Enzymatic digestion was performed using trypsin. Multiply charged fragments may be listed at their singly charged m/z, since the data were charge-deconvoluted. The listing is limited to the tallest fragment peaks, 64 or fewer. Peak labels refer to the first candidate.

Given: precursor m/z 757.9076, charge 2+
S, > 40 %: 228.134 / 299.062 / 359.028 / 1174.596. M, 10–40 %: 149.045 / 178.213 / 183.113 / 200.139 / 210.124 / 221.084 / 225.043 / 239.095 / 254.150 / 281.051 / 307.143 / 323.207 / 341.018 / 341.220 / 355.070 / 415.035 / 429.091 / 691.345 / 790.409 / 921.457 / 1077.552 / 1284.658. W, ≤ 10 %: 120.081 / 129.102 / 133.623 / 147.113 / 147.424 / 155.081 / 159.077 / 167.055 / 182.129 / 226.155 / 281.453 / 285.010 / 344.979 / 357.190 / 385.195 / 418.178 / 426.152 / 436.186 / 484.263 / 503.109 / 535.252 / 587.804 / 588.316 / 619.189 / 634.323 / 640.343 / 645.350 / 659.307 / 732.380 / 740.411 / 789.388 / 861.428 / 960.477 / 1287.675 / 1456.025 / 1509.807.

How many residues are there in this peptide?
14 residues in total.

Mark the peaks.
- 147.113: y1
- 307.143: y2
- 436.186: y3
- 535.252: y4
- 634.323: y5
- 691.345: y6
- 790.409: y7
- 921.457: y8
- 1077.552: y10
- 1174.596: y11
- 587.804: y11^2
- 1287.675: y12
- 228.134: b2
- 341.220: b3
- 129.102: y1-H2O
- 418.178: y3-H2O
- 210.124: b2-H2O
- 323.207: b3-H2O
- 200.139: a2
- 155.081: internal PG
- 254.150: internal PGV

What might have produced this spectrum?
QVLPGVMVGVVEC[+57.0215]K [99%]

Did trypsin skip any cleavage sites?
No, none.

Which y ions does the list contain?
y1, y2, y3, y4, y5, y6, y7, y8, y10, y11 and y12.

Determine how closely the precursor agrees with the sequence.
The error is +0.7 ppm relative to the theoretical m/z of 757.9071.

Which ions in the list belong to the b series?
b2 and b3.